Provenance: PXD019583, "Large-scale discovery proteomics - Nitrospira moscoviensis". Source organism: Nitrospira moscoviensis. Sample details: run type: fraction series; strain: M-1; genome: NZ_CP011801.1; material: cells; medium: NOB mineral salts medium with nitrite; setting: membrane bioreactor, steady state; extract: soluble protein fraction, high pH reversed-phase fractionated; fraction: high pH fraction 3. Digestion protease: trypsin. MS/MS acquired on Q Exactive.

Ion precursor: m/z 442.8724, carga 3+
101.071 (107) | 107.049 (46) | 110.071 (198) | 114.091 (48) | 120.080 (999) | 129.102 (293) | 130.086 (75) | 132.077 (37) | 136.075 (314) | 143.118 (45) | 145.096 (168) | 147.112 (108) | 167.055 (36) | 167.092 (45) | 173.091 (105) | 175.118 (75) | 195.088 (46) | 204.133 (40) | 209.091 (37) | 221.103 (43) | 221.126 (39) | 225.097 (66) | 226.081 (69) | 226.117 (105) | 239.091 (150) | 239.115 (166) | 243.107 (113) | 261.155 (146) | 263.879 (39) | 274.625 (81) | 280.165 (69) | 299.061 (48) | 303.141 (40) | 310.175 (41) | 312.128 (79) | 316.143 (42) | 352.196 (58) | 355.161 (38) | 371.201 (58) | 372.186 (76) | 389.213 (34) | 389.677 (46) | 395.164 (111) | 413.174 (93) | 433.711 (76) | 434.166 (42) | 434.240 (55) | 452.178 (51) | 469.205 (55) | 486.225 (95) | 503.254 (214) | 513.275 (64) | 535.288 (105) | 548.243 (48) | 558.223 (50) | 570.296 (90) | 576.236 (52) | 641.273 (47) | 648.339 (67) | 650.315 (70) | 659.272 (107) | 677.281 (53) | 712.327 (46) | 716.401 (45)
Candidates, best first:
- SSHTYTFNQNK (99%)
Mods: none
Elemental formula: C57H83N17O20
Share of listed intensity explained: 62%
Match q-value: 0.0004
Taxon: Nitrospira moscoviensis
Measured neutral mass: 1325.595 Da
Fragment matches: 120.080 (F immonium); 136.075 (Y immonium); 129.102 (y1-H2O); 503.254 (y4); 110.071 (H immonium); 239.115 (int(HT)); 261.155 (y2); 243.107 (int(NQ)); 395.164 (b4-H2O); 147.112 (y1); 101.071 (Q immonium); 659.272 (b6-H2O); 486.225 (y4-NH3); 413.174 (b4); 312.128 (b3); 372.186 (y3-NH3); 130.086 (y1-NH3); 650.315 (y5); 225.097 (int(SH)); 371.201 (y3-H2O); 677.281 (b6); 576.236 (b5); 558.223 (b5-H2O); 548.243 (a5); 221.103 (int(HT-H2O)); 389.213 (y3)